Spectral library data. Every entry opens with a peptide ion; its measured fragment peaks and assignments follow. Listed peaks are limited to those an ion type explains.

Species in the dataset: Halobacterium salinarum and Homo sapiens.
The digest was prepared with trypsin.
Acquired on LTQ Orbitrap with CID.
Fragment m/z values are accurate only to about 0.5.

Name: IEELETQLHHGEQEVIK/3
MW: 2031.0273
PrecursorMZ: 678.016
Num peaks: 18
215.05 4 a2
243.01 10 b2
372.06 4 b3
595.26 5 y10 2+
640.43 5 y16 3+
659.46 5 y11 2+
710.05 28 y12 2+
765.40 6 y13-H2O 2+
774.46 31 y13 2+
830.90 31 y14 2+
837.34 4 b14 2+
878.05 2 b15-H2O 2+
887.14 17 b15 2+
895.45 100 y15 2+
939.40 2 y8
943.47 8 b16 2+
951.13 8 y16-H2O 2+
959.90 21 y16 2+
ID confidence: confident, 99%

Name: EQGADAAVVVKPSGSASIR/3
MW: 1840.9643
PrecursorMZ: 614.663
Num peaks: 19
297.01 12 b3-H2O
387.68 27 y8 2+
451.69 75 y9 2+
483.03 14 b5-H2O
501.25 19 b5 or y10 2+
550.73 96 y11 2+
554.04 19 b6-H2O
555.02 3 b6-H2O 13C
590.26 3 y6
600.27 48 y12 2+
625.07 28 b7-H2O
635.89 61 y13 2+
671.34 51 y14 2+
677.33 5 y7
728.87 86 y15 2+
764.34 11 y16 2+
774.31 71 y8
792.92 100 y17 2+
902.39 3 y9
ID confidence: confident, 99%

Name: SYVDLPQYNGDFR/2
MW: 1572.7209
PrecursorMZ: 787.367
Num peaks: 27
251.02 2 b2
447.04 8 b4-H2O
448.02 1 b4-H2O 13C
465.03 5 b4
466.05 1 b4 13C
494.23 4 y4
495.24 1 y4 13C
550.16 5 a5
555.20 4 y9 2+
560.13 9 b5-H2O
561.11 4 b5-H2O 13C
578.17 33 b5
579.21 8 b5 13C
608.26 5 y5
609.26 2 y5 13C
662.24 8 y11 2+
771.22 5 y6
772.24 3 y6 13C
778.26 5 precursor-H2O 2+
966.27 3 b8
967.44 2 b8 13C
979.37 2 y8-NH3
980.48 1 y8-NH3 13C
996.32 100 y8
997.39 54 y8 13C
1224.48 10 y10
1225.53 8 y10 13C
ID confidence: confident, 99%